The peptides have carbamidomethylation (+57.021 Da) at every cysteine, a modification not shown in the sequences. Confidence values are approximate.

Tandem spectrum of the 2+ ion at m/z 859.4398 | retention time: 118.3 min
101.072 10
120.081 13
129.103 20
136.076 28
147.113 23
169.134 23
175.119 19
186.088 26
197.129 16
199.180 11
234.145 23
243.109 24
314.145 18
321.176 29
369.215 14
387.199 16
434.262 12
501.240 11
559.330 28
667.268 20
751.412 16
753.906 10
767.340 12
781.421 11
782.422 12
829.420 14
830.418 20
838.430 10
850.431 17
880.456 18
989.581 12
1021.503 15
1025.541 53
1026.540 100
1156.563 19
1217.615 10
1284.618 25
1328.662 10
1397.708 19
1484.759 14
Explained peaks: 147.113 y1, 234.145 y2, 321.176 y3, 434.262 y4, 838.430 y7, 751.412 b6, 880.456 b7, 1156.563 b9, 1284.618 b10, 1397.708 b11, 1484.759 b12, 129.103 y1-H2O, 850.431 precursor-H2O^2, 101.072 imm(Q), 120.081 imm(F)
Assignment: [Gln->pyro-Glu]-QRELLQEFEQLSSK [confident, 99%]
Molecular formula: C75H120N20O26
Theoretical neutral mass: 1716.8683 Da
Precursor mass error: -1.9 ppm
Matched intensity: 33%

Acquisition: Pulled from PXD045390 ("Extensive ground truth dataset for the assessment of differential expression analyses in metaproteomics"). The peptides result from digestion with trypsin. Mass spectrometer: Orbitrap Exploris 480. Fragmentation method: HCD.